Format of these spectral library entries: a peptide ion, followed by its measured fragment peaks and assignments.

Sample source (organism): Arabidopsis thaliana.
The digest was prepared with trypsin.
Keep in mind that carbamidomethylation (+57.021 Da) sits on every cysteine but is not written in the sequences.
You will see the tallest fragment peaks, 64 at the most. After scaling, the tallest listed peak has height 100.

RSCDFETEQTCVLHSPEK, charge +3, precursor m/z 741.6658
147.112 | 28 = y1
175.118 | 8
187.090 | 8
203.102 | 8 = internal ET-CO
212.102 | 9
213.087 | 11 = internal ET-H2O
225.098 | 8 = internal HS
231.097 | 13 = internal ET
240.098 | 9
258.144 | 8 = y2-H2O
262.084 | 7 = internal TC
338.182 | 7 = internal LHS
373.207 | 51 = y3
439.676 | 13 = b7-H2O++
448.683 | 9 = b7++
460.239 | 59 = y4
485.245 | 11 = y8++
490.202 | 8
504.197 | 20 = b8-H2O++
513.204 | 8 = b8++
519.197 | 72 = b4
535.769 | 9 = y9++
568.226 | 7 = b9-H2O++
577.230 | 9 = b9++
579.286 | 16 = y5-H2O
588.317 | 8
591.287 | 13 = y10-NH3++
597.295 | 54 = y5
618.752 | 8 = b10-H2O++
619.254 | 9 = b10-H2O++ M+1
627.756 | 17 = b10++
653.766 | 9
666.266 | 42 = b5
692.368 | 8 = y6-H2O
696.361 | 8
698.327 | 20
710.382 | 37 = y6
729.988 | 11
735.663 | 22 = precursor-H2O+++
735.993 | 34 = precursor-NH3+++
767.317 | 13 = a6
795.309 | 100 = b6
809.448 | 27 = y7
852.335 | 12
868.365 | 13 = a7
878.343 | 36 = b7-H2O
882.375 | 15 = b14++
896.356 | 48 = b7
917.382 | 9 = b15-NH3++
925.890 | 9 = b15++
926.399 | 15 = b15++ M+1
969.479 | 41 = y8
997.401 | 15 = a8
1025.397 | 62 = b8
1038.934 | 11 = b17++
1052.503 | 8
1070.527 | 44 = y9
1153.452 | 19 = b9
1181.559 | 15 = y10-NH3
1198.587 | 13 = y10
1236.496 | 8 = b10-H2O
1254.500 | 10 = b10
1626.686 | 11 = b13
1627.691 | 14 = b13 M+1
Certainty: 99%